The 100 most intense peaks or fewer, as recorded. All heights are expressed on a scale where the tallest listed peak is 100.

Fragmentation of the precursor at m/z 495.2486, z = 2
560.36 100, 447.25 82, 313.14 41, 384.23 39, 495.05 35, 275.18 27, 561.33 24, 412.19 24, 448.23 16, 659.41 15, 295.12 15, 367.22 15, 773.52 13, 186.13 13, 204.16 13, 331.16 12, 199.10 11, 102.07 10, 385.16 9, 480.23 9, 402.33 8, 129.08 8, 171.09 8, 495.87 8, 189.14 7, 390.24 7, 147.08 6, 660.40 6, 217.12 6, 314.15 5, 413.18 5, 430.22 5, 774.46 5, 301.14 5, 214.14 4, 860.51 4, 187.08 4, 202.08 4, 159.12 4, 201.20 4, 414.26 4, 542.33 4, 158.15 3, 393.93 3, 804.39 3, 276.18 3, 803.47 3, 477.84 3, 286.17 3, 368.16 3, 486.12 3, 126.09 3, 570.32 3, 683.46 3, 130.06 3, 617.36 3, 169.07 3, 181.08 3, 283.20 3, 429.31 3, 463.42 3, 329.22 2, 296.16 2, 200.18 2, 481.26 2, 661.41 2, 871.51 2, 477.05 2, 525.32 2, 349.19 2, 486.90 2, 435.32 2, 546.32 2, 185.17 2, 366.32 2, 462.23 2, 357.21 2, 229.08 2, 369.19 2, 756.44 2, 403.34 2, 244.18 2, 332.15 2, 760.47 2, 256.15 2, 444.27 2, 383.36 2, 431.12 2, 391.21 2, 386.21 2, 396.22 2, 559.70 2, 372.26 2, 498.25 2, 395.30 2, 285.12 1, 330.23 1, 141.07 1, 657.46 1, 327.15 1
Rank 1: ESNVLGDAGK, 99%
Formula: C40H68N12O17
Monoisotopic mass: 988.4825 Da
Mass error: +0.1 ppm
Intensity explained: 61%
Bond coverage: 9 of 9
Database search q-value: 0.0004
Protein: GerMN domain-containing protein (Ccel_2216, B8I4Q4)
Position in protein: 31-40
Species: Ruminiclostridium cellulolyticum
Measured neutral mass: 988.483 Da
Stretches of unproven order: none
Ion assignments: 102.07 a1, 129.08 y1-H2O, 147.08 y1, 186.13 y2-H2O, 189.14 a2, 199.10 b2-H2O, 204.16 y2, 217.12 b2, 275.18 y3, 313.14 b3-H2O, 331.16 b3, 390.24 y4, 391.21 y4 isotope, 402.33 a4, 412.19 b4-H2O, 429.31 y5-H2O, 447.25 y5, 448.23 y5 isotope, 525.32 b5-H2O, 542.33 y6-H2O, 560.36 y6, 561.33 y6 isotope, 659.41 y7, 660.40 y7 isotope, 773.52 y8, 774.46 y8 isotope, 860.51 y9

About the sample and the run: Sample details: organism: Ruminiclostridium cellulolyticum + Desulfovibrio vulgaris + Methanospirillum hungatei + Methanosaeta concilii; strain: H10 + Hildenborough + JF-1 + GP6; material: cells (quad-culture cell pellet); medium: modified VM medium with 10 g/L cellulose. The proteins underwent trypsin digestion. MS/MS on LTQ Orbitrap Elite, fragmentation by HCD. Fragments were measured at unit resolution, so match them within 0.5 m/z.